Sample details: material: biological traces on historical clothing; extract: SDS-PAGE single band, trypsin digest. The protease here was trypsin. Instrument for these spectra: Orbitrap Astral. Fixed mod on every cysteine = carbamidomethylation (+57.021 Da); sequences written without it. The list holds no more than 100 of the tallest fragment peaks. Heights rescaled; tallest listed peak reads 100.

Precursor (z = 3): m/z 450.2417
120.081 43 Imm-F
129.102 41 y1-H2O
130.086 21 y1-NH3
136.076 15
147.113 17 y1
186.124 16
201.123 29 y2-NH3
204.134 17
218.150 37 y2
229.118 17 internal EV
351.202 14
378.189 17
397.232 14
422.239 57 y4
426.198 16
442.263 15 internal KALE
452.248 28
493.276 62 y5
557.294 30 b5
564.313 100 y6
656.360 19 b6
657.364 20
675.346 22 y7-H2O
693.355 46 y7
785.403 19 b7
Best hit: DKALEVEAAGFAK
Probability: 0.50
Other contenders: DKAIEVEAAGFAK, probability 0.50
The I/L forms fit the peaks equally well.